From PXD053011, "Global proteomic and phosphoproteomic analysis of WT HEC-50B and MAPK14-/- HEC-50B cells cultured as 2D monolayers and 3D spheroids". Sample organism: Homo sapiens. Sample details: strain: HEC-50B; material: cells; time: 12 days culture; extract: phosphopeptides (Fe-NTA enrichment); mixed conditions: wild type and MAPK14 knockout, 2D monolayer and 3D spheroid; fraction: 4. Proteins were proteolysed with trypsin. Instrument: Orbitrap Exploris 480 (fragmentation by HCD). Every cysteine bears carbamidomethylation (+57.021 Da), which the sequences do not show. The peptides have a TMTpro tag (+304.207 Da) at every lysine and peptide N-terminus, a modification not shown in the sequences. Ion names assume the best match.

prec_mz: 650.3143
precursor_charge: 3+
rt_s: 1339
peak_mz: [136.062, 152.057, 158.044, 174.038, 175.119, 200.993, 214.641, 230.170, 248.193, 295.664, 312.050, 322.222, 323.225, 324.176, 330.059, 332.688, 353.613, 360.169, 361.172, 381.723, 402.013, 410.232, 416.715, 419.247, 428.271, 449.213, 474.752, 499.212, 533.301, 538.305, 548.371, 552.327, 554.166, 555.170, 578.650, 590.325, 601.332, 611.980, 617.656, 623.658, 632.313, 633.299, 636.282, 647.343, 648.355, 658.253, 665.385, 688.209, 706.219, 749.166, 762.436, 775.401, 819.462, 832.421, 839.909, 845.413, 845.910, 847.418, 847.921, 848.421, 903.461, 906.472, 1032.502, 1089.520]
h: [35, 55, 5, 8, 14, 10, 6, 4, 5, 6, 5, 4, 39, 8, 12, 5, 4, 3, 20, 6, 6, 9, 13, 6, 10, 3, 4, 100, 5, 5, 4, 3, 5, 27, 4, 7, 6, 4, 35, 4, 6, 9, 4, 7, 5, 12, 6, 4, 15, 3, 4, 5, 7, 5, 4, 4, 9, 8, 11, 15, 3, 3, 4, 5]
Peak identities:
175.12: y1 +R
428.27: y3 +PR
214.64: y3++
533.30: b4
590.33: b5 +G
647.34: b6 +G
775.40: b7 +Q
832.42: b8 +G
903.46: b9 +A
1032.50: b10 +E
1089.52: b11 +G
665.39: y6-H3PO4
762.44: y7-H3PO4
381.72: y7-H3PO4++
819.46: y8-H3PO4
410.23: y8-H3PO4++
474.75: y9-H3PO4++
617.66: precursor-H3PO4+++
Call: GGGGGGQGAEGPPGT(+79.97)PRR
ID confidence: very strong
Runners-up: none
PTMs: phosphorylation on T15 | Chemical formula: C70[13C]7H127N26[15N]2O29P | Monoisotopic mass: 1947.9237 Da | Precursor error: -1.3 ppm | Matched intensity: 21% | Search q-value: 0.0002 | Protein match: Rho guanine nucleotide exchange factor 40 (ARHGEF40, Q8TER5) | Organism: Homo sapiens | Residues the ladder does not order: G1-G4, P12-T15, P16-R17